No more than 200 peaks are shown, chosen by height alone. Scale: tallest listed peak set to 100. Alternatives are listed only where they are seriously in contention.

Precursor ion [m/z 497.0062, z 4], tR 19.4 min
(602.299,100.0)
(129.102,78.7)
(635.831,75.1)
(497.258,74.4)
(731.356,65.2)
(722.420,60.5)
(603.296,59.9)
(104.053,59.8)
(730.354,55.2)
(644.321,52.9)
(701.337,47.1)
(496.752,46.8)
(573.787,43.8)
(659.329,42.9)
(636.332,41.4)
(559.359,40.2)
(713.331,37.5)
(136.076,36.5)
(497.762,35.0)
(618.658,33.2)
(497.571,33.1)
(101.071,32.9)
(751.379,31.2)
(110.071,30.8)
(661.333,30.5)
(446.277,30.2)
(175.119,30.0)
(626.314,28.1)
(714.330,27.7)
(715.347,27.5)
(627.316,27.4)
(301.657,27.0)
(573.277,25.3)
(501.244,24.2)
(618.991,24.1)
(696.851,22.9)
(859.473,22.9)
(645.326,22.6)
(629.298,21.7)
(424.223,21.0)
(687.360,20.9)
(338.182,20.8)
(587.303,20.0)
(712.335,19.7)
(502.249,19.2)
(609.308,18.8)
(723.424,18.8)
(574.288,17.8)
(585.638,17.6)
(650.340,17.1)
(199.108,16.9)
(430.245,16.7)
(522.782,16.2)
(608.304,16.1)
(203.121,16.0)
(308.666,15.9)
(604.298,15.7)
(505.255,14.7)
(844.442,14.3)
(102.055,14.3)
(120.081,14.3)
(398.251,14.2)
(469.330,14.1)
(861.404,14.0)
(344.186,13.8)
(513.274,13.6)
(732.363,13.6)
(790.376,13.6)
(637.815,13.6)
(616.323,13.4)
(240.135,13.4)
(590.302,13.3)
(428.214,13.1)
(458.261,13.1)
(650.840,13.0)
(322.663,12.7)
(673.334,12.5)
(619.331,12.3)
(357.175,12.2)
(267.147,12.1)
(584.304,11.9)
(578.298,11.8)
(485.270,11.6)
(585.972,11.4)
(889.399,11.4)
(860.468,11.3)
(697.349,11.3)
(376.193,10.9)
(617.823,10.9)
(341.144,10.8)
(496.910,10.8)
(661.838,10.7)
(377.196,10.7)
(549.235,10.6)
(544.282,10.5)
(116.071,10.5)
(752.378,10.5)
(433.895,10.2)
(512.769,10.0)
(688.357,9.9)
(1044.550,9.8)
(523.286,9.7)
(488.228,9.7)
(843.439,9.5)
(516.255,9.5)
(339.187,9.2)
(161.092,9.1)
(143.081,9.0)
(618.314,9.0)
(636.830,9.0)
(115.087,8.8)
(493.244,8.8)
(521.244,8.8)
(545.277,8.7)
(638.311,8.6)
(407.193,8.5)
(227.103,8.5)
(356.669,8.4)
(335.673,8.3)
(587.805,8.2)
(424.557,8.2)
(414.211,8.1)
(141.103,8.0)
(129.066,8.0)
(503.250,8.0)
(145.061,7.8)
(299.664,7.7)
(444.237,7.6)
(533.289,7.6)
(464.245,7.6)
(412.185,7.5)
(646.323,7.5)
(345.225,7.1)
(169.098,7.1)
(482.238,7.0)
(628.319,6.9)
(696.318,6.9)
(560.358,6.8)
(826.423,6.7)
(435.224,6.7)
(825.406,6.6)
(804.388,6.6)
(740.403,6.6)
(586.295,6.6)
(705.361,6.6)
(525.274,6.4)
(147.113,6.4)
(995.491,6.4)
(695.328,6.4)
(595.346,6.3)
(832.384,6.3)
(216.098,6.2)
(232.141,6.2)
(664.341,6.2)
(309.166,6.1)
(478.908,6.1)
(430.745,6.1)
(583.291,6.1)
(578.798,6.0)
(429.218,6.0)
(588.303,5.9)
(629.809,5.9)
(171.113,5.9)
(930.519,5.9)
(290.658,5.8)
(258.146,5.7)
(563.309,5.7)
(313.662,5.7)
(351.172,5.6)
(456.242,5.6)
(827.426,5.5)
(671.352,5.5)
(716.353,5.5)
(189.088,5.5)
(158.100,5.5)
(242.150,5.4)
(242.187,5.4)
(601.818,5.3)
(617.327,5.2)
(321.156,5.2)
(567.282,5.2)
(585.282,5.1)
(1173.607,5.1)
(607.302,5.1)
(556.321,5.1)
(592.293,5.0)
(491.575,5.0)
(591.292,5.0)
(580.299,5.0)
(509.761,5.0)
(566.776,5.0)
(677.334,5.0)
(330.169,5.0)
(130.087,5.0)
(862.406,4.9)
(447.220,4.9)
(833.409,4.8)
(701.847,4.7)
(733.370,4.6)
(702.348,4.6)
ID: MVREQAPENAHYITIGR - 99%
Modifications: none
Molecular formula: C85H137N27O26S
Theoretical neutral mass: 1983.9949 Da
Error: +0.4 ppm
Explained intensity: 34%
Bonds covered: 15 of 16
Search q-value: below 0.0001
Protein: ATP synthase gamma chain (atpG, B2UNX5)
Observed mass: 1983.996 Da
Residues whose order the peaks leave open: R3-E4
Fragment assignments:
101.071  imm Q
102.055  imm E
104.053  imm M
110.071  imm H
136.076  imm Y
175.119  y(1)
203.121  a(2)
232.141  y(2)
313.662  b(5)-H2O++
322.663  b(5)++
341.144  internal PEN
345.225  y(3)
412.185  internal APEN
414.211  internal REQ
424.223  y(11)+++
424.557  y(11)+++ isotope
430.245  y(7)++
430.745  y(7)++ isotope
446.277  y(4)
464.245  y(16)++++
513.274  internal VREQ
516.255  b(4)
522.782  y(9)++
523.286  y(9)++ isotope
559.359  y(5)
560.358  y(5) isotope
578.298  y(10)-H2O++
578.798  y(10)-H2O++ isotope
585.638  y(15)+++
585.972  y(15)+++ isotope
587.303  y(10)++
587.805  y(10)++ isotope
588.303  y(10)++ 2nd isotope
616.323  a(5)
617.327  a(5) isotope
618.658  y(16)+++
618.991  y(16)+++ isotope
619.331  y(16)+++ 2nd isotope
626.314  b(5)-H2O
635.831  y(11)++
636.332  y(11)++ isotope
636.830  y(11)++ 2nd isotope
644.321  b(5)
645.326  b(5) isotope
671.352  y(12)++
687.360  a(6)
688.357  a(6) isotope
715.347  b(6)
716.353  b(6) isotope
722.420  y(6)
723.424  y(6) isotope
859.473  y(7)
930.519  y(8)
1044.550  y(9)
1173.607  y(10)
Likely interfering peptide: RWTEQMGPQMAR, 3+, precursor 497.57. Ions: y(3) 377.196, b(3) 444.237, y(4) 505.255, b(4) 573.277, y(6) 659.329, b(5) 701.337, b(7) 889.399

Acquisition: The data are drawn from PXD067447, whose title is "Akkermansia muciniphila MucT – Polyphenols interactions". Sample origin: Akkermansia muciniphila ATCC BAA-835. Conditions of this sample: strain: MucT (ATCC BAA-835); material: cells; medium: basal medium; treatment: vehicle control; time: 21 h. Proteolytic enzyme: trypsin. Fragment spectra were generated by HCD and measured on Orbitrap Exploris 480.